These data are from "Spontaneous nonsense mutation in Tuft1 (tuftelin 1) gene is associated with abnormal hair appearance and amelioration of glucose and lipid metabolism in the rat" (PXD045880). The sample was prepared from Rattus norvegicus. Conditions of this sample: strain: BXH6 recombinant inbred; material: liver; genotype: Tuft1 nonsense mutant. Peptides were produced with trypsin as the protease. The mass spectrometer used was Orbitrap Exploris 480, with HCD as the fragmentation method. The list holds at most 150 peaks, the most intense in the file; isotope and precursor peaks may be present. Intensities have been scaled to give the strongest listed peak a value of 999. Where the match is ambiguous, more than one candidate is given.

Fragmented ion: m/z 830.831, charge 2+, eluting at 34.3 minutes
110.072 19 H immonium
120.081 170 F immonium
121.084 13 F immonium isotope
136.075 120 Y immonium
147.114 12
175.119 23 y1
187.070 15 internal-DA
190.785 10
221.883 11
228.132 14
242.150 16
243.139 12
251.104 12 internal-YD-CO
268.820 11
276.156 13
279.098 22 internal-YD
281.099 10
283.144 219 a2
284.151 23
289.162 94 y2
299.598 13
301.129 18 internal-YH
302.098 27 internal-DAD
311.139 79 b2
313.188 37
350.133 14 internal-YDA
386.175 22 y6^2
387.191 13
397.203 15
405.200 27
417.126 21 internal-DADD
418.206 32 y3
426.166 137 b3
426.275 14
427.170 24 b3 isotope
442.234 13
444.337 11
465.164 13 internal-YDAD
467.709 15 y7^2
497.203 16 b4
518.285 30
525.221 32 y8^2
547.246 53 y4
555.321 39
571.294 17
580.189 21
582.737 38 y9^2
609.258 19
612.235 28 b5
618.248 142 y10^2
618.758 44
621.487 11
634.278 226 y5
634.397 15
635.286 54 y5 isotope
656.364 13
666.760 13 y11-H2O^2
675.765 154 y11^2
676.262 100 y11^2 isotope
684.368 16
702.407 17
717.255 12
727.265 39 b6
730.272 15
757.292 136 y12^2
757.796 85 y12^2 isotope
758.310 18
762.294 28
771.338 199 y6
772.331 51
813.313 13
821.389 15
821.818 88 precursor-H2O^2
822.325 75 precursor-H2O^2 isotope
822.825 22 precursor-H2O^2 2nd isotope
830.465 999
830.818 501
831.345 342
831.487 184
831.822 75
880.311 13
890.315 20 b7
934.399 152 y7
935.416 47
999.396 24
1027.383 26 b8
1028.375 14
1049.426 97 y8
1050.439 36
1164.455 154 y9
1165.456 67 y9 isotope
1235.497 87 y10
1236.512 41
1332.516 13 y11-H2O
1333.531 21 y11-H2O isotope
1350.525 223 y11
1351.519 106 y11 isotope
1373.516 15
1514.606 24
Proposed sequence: FYDADDYHSEENR
Confidence: confident, 99%
Not ruled out: none
Mods: none
Formula: C71H93N19O28
Theoretical neutral mass: 1659.6437 Da
Share of listed intensity explained: 55%
Bonds covered: 12 of 12
Protein: Probable gluconokinase (Idnk, Q32PY9)
Precursor neutral mass: 1659.647 Da
Order not shown by the fragments: none